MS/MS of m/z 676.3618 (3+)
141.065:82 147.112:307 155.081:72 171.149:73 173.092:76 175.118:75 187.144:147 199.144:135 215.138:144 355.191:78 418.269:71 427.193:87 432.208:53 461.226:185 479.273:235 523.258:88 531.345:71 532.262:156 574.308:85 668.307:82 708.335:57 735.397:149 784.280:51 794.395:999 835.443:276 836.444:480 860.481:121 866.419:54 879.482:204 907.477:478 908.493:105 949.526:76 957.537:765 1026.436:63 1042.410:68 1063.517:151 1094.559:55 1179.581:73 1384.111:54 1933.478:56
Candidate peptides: {"HVSHLYGLYPSNQISAIK": 0.99}
Modified residues: none
Elemental formula: C93H143N25O26
Precursor error: -0.0 ppm
Protein match: Alpha-L-fucosidase (BKM63_19745, A0A1J7BNA0)
Position in protein: 588-605
Peak labels: 147.11 y1; 418.27 y4; 427.19 internal PSNQ; 461.23 b4; 479.27 y9++; 531.35 y5; 574.31 b5; 794.40 b7; 860.48 y8; 879.48 a8; 907.48 b8; 957.54 y9

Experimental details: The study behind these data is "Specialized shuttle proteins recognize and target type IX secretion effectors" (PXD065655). The origin of the sample is Flavobacterium johnsoniae. The sample: strain: CJ1827 (streptomycin-resistant derivative of ATCC 17061); material: cell lysate; medium: Casitone Yeast Extract (CYE); extract: anti-GFP co-immunoprecipitation after DSSO cross-linking. The proteins had been digested by trypsin. The mass spectrometer used for acquisition was Q Exactive Plus. The peak lists were processed by MaxQuant, which moves fragments of known charge to their 1+ m/z.